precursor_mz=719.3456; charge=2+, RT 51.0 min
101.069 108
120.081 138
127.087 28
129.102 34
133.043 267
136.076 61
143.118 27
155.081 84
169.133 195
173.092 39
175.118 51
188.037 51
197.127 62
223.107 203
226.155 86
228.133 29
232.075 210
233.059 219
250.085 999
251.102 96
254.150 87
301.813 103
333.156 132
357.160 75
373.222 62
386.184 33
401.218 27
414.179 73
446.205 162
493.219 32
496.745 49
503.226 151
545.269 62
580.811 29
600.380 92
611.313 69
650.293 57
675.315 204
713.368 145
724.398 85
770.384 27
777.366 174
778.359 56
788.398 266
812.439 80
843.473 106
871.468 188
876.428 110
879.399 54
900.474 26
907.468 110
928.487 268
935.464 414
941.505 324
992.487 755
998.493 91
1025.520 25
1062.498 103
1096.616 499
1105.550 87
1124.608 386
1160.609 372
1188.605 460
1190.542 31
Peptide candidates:
- IM[Oxidation]REEIFGPVC[Carbamidomethyl]A (confidence 99%)
Mods: oxidation on M2 and carbamidomethylation on C11
Molecular formula: C62H100N16O19S2
Share of listed intensity explained: 62%
Cleavages seen: 6 of 11
Organism: Sordaria macrospora
Observed mass: 1436.677 Da
Ions assigned: 120.081 (imm(F)), 133.043 (imm(C(cam))), 197.127 (b_2-CH4SO), 232.075 (y_2-H2O), 250.085 (y_2), 254.150 (internal GPV), 357.160 (internal PVC[Carbamidomethyl]), 386.184 (b_6-NH3²⁺), 401.218 (internal FGPV), 414.179 (internal GPVC[Carbamidomethyl]), 446.205 (y_4), 496.745 (b_8²⁺), 503.226 (y_5), 545.269 (b_9²⁺), 611.313 (b_5-CH4SO), 650.293 (y_6), 675.315 (b_5), 724.398 (b_6-CH4SO), 770.384 (b_6-H2O), 788.398 (b_6), 871.468 (b_7-CH4SO), 907.468 (a_7), 928.487 (b_8-CH4SO), 935.464 (b_7), 992.487 (b_8), 1124.608 (b_10-CH4SO), 1160.609 (a_10), 1188.605 (b_10)

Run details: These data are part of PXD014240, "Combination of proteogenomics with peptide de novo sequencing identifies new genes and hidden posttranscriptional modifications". Species sampled: Sordaria macrospora. Proteolysis was carried out with trypsin.